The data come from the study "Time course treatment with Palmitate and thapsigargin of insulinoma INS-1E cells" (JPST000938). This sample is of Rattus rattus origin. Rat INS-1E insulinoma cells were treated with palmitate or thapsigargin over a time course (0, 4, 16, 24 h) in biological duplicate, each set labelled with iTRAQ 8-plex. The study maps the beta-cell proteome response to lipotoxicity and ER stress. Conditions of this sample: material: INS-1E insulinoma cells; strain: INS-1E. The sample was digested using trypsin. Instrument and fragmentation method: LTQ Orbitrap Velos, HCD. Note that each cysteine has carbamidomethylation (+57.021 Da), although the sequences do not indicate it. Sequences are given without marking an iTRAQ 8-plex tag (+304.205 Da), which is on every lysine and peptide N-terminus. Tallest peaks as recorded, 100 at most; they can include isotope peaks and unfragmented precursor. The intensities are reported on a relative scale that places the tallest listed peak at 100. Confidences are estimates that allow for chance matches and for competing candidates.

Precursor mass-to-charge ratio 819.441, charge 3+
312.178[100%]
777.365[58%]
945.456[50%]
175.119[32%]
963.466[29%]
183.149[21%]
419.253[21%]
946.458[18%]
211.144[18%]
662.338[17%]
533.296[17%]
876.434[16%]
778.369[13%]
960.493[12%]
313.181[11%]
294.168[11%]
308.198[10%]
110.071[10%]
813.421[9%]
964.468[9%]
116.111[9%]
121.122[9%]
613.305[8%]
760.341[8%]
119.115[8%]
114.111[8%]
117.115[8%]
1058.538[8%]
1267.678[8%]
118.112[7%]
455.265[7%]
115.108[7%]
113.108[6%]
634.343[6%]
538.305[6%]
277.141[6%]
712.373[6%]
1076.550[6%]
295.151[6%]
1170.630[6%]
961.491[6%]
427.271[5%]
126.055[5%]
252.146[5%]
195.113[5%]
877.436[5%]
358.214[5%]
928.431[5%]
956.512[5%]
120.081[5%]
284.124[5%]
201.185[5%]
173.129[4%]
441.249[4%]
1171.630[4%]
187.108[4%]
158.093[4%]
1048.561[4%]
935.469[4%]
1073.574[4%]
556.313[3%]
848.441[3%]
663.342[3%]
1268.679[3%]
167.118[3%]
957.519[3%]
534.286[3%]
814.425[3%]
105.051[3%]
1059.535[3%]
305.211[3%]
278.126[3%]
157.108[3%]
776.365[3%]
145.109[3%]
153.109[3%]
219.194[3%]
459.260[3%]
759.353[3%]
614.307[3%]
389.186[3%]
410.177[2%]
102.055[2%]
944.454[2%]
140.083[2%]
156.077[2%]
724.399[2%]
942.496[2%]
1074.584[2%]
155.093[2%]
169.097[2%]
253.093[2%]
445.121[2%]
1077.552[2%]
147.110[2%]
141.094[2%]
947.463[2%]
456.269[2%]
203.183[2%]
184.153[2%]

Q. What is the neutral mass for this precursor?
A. From (m/z − 1.00728) × 3 we get 2455.301 Da.

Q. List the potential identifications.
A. NNEDVSIIPPLFTVSVDHR (confident, 99%)

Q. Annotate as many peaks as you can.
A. y2+ (312.178); b4+ (777.365); b6-H2O+ (945.456); y1+ (175.119); b6+ (963.466); int(IP-CO) (183.149); b1+ (419.253); b6-H2O+ iso1 (946.458); int(IP) (211.144); b3+ (662.338); b2+ (533.296); b5+ (876.434); b4+ iso1 (778.369); y8+ (960.493); y2+ iso1 (313.181); y2-H2O+ (294.168); int(IPP) (308.198); imm(H) (110.071); y7+ (813.421); b6+ iso1 (964.468); tag reporter (116.111); tag reporter (121.122); y5+ (613.305); b4-NH3+ (760.341); tag reporter (119.115); tag reporter (114.111); tag reporter (117.115); b7-H2O+ (1058.538); y11+ (1267.678); tag reporter (118.112); int(PPLF) (455.265); tag reporter (115.108); tag reporter (113.108); y11++ (634.343); y6+ (712.373); b7+ (1076.550); y2-NH3+ (295.151); y10+ (1170.630); y8+ iso1 (961.491); int(PP) (195.113); b5+ iso1 (877.436); int(PLF) (358.214); y10+ iso1 (1171.630); int(VS) (187.108); y1-NH3+ (158.093); a7+ (1048.561); a6+ (935.469); y9+ (1073.574); int(PPLFT) (556.313); a5+ (848.441); b3+ iso1 (663.342); y11+ iso1 (1268.679); int(PP-CO) (167.118); y7+ iso1 (814.425); b7-H2O+ iso1 (1059.535); cleaved tag (305.211); y1-H2O+ (157.108); int(PLFT) (459.260); b4-H2O+ (759.353); y5+ iso1 (614.307); y3-NH3+ (410.177); imm(E) (102.055); y9+ iso1 (1074.584); int(VS-H2O) (169.097); int(DH) (253.093); b7+ iso1 (1077.552); b6-H2O+ iso2 (947.463); int(PPLF) iso1 (456.269); int(IP-CO) iso1 (184.153)

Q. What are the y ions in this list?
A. y1, y2, y5, y6, y7, y8, y9, y10 and y11.

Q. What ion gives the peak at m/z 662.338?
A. m/z 662.338 corresponds to b3+, i.e. the first 3 residues (NNE), charge 1+.

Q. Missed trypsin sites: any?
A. Missed sites: 0.

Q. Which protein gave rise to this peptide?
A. Translocon-associated protein subunit delta (Ssr4, Q07984, Rattus norvegicus), residues 121 to 139.